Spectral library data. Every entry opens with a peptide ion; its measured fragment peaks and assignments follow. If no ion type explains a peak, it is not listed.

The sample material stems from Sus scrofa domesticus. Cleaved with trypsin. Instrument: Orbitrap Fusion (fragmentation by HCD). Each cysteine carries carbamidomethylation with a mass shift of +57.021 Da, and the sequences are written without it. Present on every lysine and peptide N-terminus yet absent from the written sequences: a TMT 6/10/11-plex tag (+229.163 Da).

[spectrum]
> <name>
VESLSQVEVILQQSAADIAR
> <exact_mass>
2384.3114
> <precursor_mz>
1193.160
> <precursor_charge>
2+
175.1187 29 <y1>, 230.1698 100 <cleaved tag>, 301.2436 24 <a1>, 329.2384 31 <b1>, 359.2399 44 <y3>, 430.2849 13 <a2>, 458.2813 34 <b2>, 474.2659 9 <y4>
517.3176 8 <a3>, 545.3121 27 <b3>, 630.4016 15 <a4>, 658.3977 19 <b4>, 703.3688 10 <y7>, 745.4286 12 <b5>, 855.4747 10 <b6-H2O>, 873.4847 26 <b6>
959.4957 9 <y9>, 972.5586 17 <b7>, 1072.5690 13 <y10>, 1101.5967 15 <b8>, 1184.6477 20 <precursor-NH3²⁺>, 1200.6661 13 <b9>, 1284.7301 10 <y12>, 1313.7478 8 <b10>
Chance of being right: 99%

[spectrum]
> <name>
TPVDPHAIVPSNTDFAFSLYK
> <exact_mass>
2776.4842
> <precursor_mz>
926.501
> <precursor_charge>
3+
110.0709 12 <imm(H)>, 207.1234 7 <int PH-CO>, 230.1696 21 <cleaved tag>, 235.1183 30 <int PH>, 306.1551 12 <int PHA>, 331.2171 22 <b1>, 376.2749 28 <y1>, 419.2401 12 <int PHAI>
438.7418 47 <b6²⁺>, 474.2606 50 <b7²⁺>, 515.2117 6 <int PSNTD>, 530.8046 8 <b8²⁺>, 539.3381 18 <y2>, 642.3649 100 <b4>, 739.4138 8 <b5>, 739.4598 9 <y4>
886.5226 9 <y5>
Chance of being right: 99%

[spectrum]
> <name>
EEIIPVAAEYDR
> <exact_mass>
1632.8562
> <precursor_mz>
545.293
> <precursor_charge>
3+
115.0861 4 <int AA-CO>, 136.0752 6 <imm(Y)>, 143.0809 4 <int AA>, 158.0917 4 <y1-NH3>, 169.1328 37 <int PV-CO>, 171.1121 4 <int VA>, 175.1183 33 <y1>, 197.1276 16 <int PV>
230.1694 33 <cleaved tag>, 268.1647 8 <int PVA>, 272.1237 4 <int AAE>, 273.1190 8 <y2-NH3>, 359.2121 15 <b1>, 436.1816 4 <y3-NH3>, 453.2085 12 <y3>, 460.2597 16 <a2>
488.2548 100 <b2>, 573.3441 22 <a3>, 582.2512 9 <y4>, 601.3391 81 <b3>, 653.2885 17 <y5>, 686.4281 8 <a4>, 714.4222 44 <b4>, 724.3255 51 <y6>
823.3934 18 <y7>, 920.4469 28 <y8>
Chance of being right: 99%